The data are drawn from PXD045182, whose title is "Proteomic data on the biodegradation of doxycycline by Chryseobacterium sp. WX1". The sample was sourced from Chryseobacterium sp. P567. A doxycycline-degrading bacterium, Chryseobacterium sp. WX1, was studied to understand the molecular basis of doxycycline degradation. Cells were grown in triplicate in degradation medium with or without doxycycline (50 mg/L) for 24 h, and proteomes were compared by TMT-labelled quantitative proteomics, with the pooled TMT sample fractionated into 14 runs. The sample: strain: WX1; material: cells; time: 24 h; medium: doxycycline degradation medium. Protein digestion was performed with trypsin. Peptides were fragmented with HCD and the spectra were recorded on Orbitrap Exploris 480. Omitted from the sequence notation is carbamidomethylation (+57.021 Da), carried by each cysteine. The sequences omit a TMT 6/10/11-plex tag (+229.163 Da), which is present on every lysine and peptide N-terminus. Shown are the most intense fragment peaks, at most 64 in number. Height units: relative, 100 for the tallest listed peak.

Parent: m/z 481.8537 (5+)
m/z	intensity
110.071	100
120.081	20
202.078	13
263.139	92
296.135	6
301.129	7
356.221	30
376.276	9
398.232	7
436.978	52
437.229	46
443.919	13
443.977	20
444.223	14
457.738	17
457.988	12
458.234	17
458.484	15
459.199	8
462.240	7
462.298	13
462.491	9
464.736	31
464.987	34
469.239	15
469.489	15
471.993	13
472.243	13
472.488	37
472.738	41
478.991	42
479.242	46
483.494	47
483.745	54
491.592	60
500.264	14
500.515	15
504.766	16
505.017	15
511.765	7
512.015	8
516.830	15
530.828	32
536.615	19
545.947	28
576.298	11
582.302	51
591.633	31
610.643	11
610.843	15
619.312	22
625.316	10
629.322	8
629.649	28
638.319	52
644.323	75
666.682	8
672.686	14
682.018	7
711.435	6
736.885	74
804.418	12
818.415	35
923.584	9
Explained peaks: y2 +PF (263.139); b4 (711.435); b4^2 (356.221); b6 +VL (923.584); b6^2 (462.298); b7^2 +H (530.828); b8^2 +C (610.843); b10^2 +HD (736.885); b10^3 (491.592); b11^2 +Y (818.415); b11^3 (545.947); b12^3 +H (591.633); b13^3 +T (625.316); b14^3 +G (644.323); b15^3 +L (682.018); internal HTG (296.135); internal YH (301.129); internal YHTG (459.199); imm H (110.071); imm F (120.081)
Match: IRPDVLHCHDYHTGLVPF
Confidence: confident, 99%
Mods: only the fixed ones | Molecular formula: C107[13C]4H166N29[15N]O28S | Theoretical neutral mass: 2404.2313 Da | Matched intensity: 41% | Precursor neutral mass: 2404.232 Da